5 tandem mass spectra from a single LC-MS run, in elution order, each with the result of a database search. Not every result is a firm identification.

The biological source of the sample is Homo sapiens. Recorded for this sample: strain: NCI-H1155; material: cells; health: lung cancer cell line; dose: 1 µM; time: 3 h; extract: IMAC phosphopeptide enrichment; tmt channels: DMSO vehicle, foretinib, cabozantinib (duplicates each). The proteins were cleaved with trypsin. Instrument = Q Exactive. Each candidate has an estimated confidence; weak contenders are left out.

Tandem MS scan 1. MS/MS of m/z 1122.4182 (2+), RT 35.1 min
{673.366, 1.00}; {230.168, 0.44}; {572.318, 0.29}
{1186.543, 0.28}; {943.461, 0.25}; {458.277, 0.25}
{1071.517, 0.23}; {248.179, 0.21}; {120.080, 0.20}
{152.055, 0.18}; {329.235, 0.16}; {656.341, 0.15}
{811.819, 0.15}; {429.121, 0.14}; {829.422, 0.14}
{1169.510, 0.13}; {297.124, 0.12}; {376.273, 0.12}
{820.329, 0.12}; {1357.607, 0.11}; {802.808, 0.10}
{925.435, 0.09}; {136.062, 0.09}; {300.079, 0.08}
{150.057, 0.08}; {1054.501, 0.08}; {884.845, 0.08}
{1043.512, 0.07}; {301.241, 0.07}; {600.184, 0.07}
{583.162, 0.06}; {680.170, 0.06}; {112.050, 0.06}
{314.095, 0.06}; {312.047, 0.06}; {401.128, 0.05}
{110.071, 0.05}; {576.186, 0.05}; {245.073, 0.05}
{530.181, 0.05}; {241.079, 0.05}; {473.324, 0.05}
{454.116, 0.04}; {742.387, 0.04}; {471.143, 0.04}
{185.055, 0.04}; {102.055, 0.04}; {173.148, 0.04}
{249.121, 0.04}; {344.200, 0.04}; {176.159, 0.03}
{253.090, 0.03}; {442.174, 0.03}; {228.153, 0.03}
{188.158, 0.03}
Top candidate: [TMT6plex]-VENM[Oxidation]SSNQDGNDS[Phospho]DEFM (55%) or [TMT6plex]-VENM[Oxidation]SS[Phospho]NQDGNDSDEFM (20%) or [TMT6plex]-VENM[Oxidation]S[Phospho]SNQDGNDSDEFM (15%)
Identified fragments, assuming the first:
{673.366, 1.00} = unassigned; {230.168, 0.44} = cleaved tag; {572.318, 0.29} = b3+
{1186.543, 0.28} = b9-CH4SO+; {943.461, 0.25} = b7-CH4SO+; {458.277, 0.25} = b2+
{1071.517, 0.23} = b8-CH4SO+; {248.179, 0.21} = unassigned; {120.080, 0.20} = immonium F
{152.055, 0.18} = unassigned; {329.235, 0.16} = b1+; {656.341, 0.15} = unassigned
{811.819, 0.15} = unassigned; {429.121, 0.14} = unassigned; {829.422, 0.14} = b6-CH4SO+
{1169.510, 0.13} = unassigned; {297.124, 0.12} = y2+; {376.273, 0.12} = unassigned
{820.329, 0.12} = unassigned; {1357.607, 0.11} = b11-CH4SO+; {802.808, 0.10} = unassigned
{925.435, 0.09} = unassigned; {136.062, 0.09} = unassigned; {300.079, 0.08} = unassigned
{150.057, 0.08} = y1+; {1054.501, 0.08} = unassigned; {884.845, 0.08} = unassigned
{1043.512, 0.07} = unassigned; {301.241, 0.07} = a1+; {600.184, 0.07} = unassigned
{583.162, 0.06} = unassigned; {680.170, 0.06} = unassigned; {112.050, 0.06} = unassigned
{314.095, 0.06} = unassigned; {312.047, 0.06} = unassigned; {401.128, 0.05} = unassigned
{110.071, 0.05} = unassigned; {576.186, 0.05} = unassigned; {245.073, 0.05} = unassigned
{530.181, 0.05} = unassigned; {241.079, 0.05} = unassigned; {473.324, 0.05} = unassigned
{454.116, 0.04} = unassigned; {742.387, 0.04} = b5-CH4SO+; {471.143, 0.04} = unassigned
{185.055, 0.04} = unassigned; {102.055, 0.04} = immonium E; {173.148, 0.04} = unassigned
{249.121, 0.04} = unassigned; {344.200, 0.04} = unassigned; {176.159, 0.03} = unassigned
{253.090, 0.03} = unassigned; {442.174, 0.03} = unassigned; {228.153, 0.03} = unassigned
{188.158, 0.03} = unassigned

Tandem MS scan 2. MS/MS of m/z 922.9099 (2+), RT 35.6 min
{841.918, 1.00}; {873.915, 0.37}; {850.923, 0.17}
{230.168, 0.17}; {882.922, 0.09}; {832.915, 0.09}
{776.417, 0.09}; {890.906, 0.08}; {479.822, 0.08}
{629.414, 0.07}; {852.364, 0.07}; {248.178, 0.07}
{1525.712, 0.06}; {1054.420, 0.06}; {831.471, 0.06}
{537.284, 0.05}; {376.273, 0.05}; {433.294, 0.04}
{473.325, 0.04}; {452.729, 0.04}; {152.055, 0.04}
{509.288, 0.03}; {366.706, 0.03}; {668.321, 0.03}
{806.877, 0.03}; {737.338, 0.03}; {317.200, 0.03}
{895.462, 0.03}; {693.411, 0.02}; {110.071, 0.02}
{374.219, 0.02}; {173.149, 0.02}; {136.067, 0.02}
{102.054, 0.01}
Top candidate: [TMT6plex]-SGYMS[Phospho]DSDLM[Oxidation]GK[TMT6plex] (98%)
Identified fragments:
{841.918, 1.00} = unassigned; {873.915, 0.37} = precursor-H3PO4++; {850.923, 0.17} = unassigned
{230.168, 0.17} = cleaved tag; {882.922, 0.09} = unassigned; {832.915, 0.09} = unassigned
{776.417, 0.09} = unassigned; {890.906, 0.08} = precursor-CH4SO++; {479.822, 0.08} = unassigned
{629.414, 0.07} = y4-CH4SO+; {852.364, 0.07} = b6-H3PO4+; {248.178, 0.07} = unassigned
{1525.712, 0.06} = unassigned; {1054.420, 0.06} = b8-H3PO4+; {831.471, 0.06} = y6-CH4SO+
{537.284, 0.05} = b3+; {376.273, 0.05} = y1+; {433.294, 0.04} = y2+
{473.325, 0.04} = unassigned; {452.729, 0.04} = unassigned; {152.055, 0.04} = unassigned
{509.288, 0.03} = a3+; {366.706, 0.03} = unassigned; {668.321, 0.03} = b4+
{806.877, 0.03} = unassigned; {737.338, 0.03} = b5-H3PO4+; {317.200, 0.03} = b1+
{895.462, 0.03} = y6+; {693.411, 0.02} = y4+; {110.071, 0.02} = unassigned
{374.219, 0.02} = b2+; {173.149, 0.02} = unassigned; {136.067, 0.02} = unassigned
{102.054, 0.01} = unassigned

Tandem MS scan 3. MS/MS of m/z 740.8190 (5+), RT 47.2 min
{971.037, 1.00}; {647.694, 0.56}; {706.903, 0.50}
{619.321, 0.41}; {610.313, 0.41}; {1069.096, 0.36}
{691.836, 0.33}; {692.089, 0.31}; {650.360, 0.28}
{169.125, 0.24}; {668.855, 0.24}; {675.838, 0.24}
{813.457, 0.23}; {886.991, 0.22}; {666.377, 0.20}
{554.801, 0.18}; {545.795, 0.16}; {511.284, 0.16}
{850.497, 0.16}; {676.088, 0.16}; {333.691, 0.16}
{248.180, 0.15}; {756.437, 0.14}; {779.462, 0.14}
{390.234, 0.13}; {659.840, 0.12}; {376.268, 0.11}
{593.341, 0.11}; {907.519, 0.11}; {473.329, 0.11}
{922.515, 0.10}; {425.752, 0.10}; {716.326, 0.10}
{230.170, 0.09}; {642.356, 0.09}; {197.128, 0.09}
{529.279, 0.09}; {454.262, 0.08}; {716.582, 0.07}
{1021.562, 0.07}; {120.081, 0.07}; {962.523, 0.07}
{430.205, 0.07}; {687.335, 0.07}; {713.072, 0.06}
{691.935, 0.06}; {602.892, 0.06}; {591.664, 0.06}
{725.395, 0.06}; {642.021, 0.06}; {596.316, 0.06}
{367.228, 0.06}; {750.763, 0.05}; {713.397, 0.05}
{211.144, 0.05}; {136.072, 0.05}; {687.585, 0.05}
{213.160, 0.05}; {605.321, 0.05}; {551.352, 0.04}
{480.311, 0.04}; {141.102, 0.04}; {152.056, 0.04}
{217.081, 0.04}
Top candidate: [TMT6plex]-AHLDIAGS[Phospho]LEGHLRFLK[TMT6plex]NIILPVYDK[TMT6plex] (30%) or [TMT6plex]-AHLDIAGSLEGHLRFLK[TMT6plex]NIILPVY[Phospho]DK[TMT6plex] (25%) or another sequence or form (45%)
Identified fragments, assuming the first:
{971.037, 1.00} = unassigned; {647.694, 0.56} = unassigned; {706.903, 0.50} = unassigned
{619.321, 0.41} = unassigned; {610.313, 0.41} = unassigned; {1069.096, 0.36} = unassigned
{691.836, 0.33} = unassigned; {692.089, 0.31} = unassigned; {650.360, 0.28} = unassigned
{169.125, 0.24} = unassigned; {668.855, 0.24} = unassigned; {675.838, 0.24} = unassigned
{813.457, 0.23} = unassigned; {886.991, 0.22} = unassigned; {666.377, 0.20} = b4+
{554.801, 0.18} = unassigned; {545.795, 0.16} = unassigned; {511.284, 0.16} = unassigned
{850.497, 0.16} = b6+; {676.088, 0.16} = unassigned; {333.691, 0.16} = b4++
{248.180, 0.15} = unassigned; {756.437, 0.14} = unassigned; {779.462, 0.14} = b5+
{390.234, 0.13} = b5++; {659.840, 0.12} = unassigned; {376.268, 0.11} = unassigned
{593.341, 0.11} = unassigned; {907.519, 0.11} = b7+; {473.329, 0.11} = unassigned
{922.515, 0.10} = unassigned; {425.752, 0.10} = b6++; {716.326, 0.10} = unassigned
{230.170, 0.09} = cleaved tag; {642.356, 0.09} = unassigned; {197.128, 0.09} = unassigned
{529.279, 0.09} = unassigned; {454.262, 0.08} = b7++; {716.582, 0.07} = unassigned
{1021.562, 0.07} = unassigned; {120.081, 0.07} = immonium F; {962.523, 0.07} = unassigned
{430.205, 0.07} = unassigned; {687.335, 0.07} = b11++; {713.072, 0.06} = unassigned
{691.935, 0.06} = unassigned; {602.892, 0.06} = unassigned; {591.664, 0.06} = unassigned
{725.395, 0.06} = unassigned; {642.021, 0.06} = unassigned; {596.316, 0.06} = unassigned
{367.228, 0.06} = unassigned; {750.763, 0.05} = unassigned; {713.397, 0.05} = unassigned
{211.144, 0.05} = unassigned; {136.072, 0.05} = unassigned; {687.585, 0.05} = unassigned
{213.160, 0.05} = unassigned; {605.321, 0.05} = unassigned; {551.352, 0.04} = b3+
{480.311, 0.04} = unassigned; {141.102, 0.04} = unassigned; {152.056, 0.04} = unassigned
{217.081, 0.04} = unassigned

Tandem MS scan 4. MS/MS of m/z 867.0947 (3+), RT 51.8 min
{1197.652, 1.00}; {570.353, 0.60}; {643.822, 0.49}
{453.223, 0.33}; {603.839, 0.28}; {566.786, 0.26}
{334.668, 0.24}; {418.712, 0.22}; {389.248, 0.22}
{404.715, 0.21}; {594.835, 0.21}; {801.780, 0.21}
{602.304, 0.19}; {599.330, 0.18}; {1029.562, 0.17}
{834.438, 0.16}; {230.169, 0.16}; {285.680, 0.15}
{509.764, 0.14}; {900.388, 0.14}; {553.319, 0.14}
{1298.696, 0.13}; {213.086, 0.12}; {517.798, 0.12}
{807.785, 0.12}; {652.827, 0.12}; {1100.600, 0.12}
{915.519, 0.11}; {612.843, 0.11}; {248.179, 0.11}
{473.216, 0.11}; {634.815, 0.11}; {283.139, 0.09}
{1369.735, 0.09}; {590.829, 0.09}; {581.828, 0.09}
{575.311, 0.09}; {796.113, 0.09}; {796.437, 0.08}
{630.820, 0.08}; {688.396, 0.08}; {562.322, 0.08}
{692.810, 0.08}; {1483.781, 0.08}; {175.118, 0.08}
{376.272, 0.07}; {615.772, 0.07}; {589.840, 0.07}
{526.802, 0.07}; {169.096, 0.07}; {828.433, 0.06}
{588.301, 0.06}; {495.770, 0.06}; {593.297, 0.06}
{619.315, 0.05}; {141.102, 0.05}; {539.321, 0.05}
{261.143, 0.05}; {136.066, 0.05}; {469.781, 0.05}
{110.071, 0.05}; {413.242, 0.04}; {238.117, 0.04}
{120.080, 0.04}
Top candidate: [TMT6plex]-TRT[Phospho]PAS[Phospho]INATPANINLADLTR (70%) or [TMT6plex]-T[Phospho]RTPAS[Phospho]INATPANINLADLTR (30%)
Identified fragments, assuming the first:
{1197.652, 1.00} = y11+; {570.353, 0.60} = b3-H3PO4+; {643.822, 0.49} = unassigned
{453.223, 0.33} = b6-H3PO4++; {603.839, 0.28} = unassigned; {566.786, 0.26} = b8-H3PO4++
{334.668, 0.24} = b3++; {418.712, 0.22} = b5++; {389.248, 0.22} = y3+
{404.715, 0.21} = unassigned; {594.835, 0.21} = unassigned; {801.780, 0.21} = unassigned
{602.304, 0.19} = b9-H3PO4++; {599.330, 0.18} = y11++; {1029.562, 0.17} = y9+
{834.438, 0.16} = precursor-H3PO4+++; {230.169, 0.16} = cleaved tag; {285.680, 0.15} = b3-H3PO4++
{509.764, 0.14} = b7-H3PO4++; {900.388, 0.14} = unassigned; {553.319, 0.14} = unassigned
{1298.696, 0.13} = y12+; {213.086, 0.12} = unassigned; {517.798, 0.12} = unassigned
{807.785, 0.12} = unassigned; {652.827, 0.12} = b10-H3PO4++; {1100.600, 0.12} = y10+
{915.519, 0.11} = y8+; {612.843, 0.11} = unassigned; {248.179, 0.11} = unassigned
{473.216, 0.11} = unassigned; {634.815, 0.11} = unassigned; {283.139, 0.09} = int(PAN)
{1369.735, 0.09} = y13+; {590.829, 0.09} = unassigned; {581.828, 0.09} = unassigned
{575.311, 0.09} = y5+; {796.113, 0.09} = unassigned; {796.437, 0.08} = unassigned
{630.820, 0.08} = unassigned; {688.396, 0.08} = y6+; {562.322, 0.08} = unassigned
{692.810, 0.08} = b10-H2O++; {1483.781, 0.08} = y14+; {175.118, 0.08} = y1+
{376.272, 0.07} = unassigned; {615.772, 0.07} = b8++; {589.840, 0.07} = unassigned
{526.802, 0.07} = unassigned; {169.096, 0.07} = int(PA); {828.433, 0.06} = unassigned
{588.301, 0.06} = unassigned; {495.770, 0.06} = unassigned; {593.297, 0.06} = unassigned
{619.315, 0.05} = unassigned; {141.102, 0.05} = int(PA-CO); {539.321, 0.05} = unassigned
{261.143, 0.05} = unassigned; {136.066, 0.05} = unassigned; {469.781, 0.05} = unassigned
{110.071, 0.05} = unassigned; {413.242, 0.04} = unassigned; {238.117, 0.04} = unassigned
{120.080, 0.04} = unassigned

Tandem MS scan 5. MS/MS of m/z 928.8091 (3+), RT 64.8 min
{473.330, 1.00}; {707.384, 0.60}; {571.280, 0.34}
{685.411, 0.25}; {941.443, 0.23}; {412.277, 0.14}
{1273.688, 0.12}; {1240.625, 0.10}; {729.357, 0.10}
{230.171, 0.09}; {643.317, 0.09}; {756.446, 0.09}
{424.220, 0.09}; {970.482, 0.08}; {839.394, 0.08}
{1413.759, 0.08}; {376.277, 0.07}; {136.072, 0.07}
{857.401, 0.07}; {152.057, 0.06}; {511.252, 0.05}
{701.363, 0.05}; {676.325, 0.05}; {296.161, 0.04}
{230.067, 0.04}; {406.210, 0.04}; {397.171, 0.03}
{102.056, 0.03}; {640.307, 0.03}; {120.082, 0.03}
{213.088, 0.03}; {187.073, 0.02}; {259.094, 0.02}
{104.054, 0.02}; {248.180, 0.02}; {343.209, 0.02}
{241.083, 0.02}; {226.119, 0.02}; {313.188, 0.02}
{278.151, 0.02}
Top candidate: [TMT6plex]-S[Phospho]LPSYLNGVMPPTQSFAPDPK[TMT6plex] (98%)
Identified fragments:
{473.330, 1.00} = y2+; {707.384, 0.60} = y11++; {571.280, 0.34} = unassigned
{685.411, 0.25} = y4+; {941.443, 0.23} = unassigned; {412.277, 0.14} = b2-H3PO4+
{1273.688, 0.12} = b10-H3PO4+; {1240.625, 0.10} = b9+; {729.357, 0.10} = unassigned
{230.171, 0.09} = cleaved tag; {643.317, 0.09} = unassigned; {756.446, 0.09} = y5+
{424.220, 0.09} = int(PPTQ); {970.482, 0.08} = b6+; {839.394, 0.08} = b5-H2O+
{1413.759, 0.08} = y11+; {376.277, 0.07} = y1+; {136.072, 0.07} = unassigned
{857.401, 0.07} = b5+; {152.057, 0.06} = unassigned; {511.252, 0.05} = int(PPTQS)
{701.363, 0.05} = unassigned; {676.325, 0.05} = b4-H2O+; {296.161, 0.04} = int(PPT)
{230.067, 0.04} = unassigned; {406.210, 0.04} = unassigned; {397.171, 0.03} = b1+
{102.056, 0.03} = unassigned; {640.307, 0.03} = unassigned; {120.082, 0.03} = immonium F
{213.088, 0.03} = int(PD); {187.073, 0.02} = unassigned; {259.094, 0.02} = unassigned
{104.054, 0.02} = immonium M; {248.180, 0.02} = unassigned; {343.209, 0.02} = y4++
{241.083, 0.02} = unassigned; {226.119, 0.02} = unassigned; {313.188, 0.02} = unassigned
{278.151, 0.02} = int(PPT-H2O)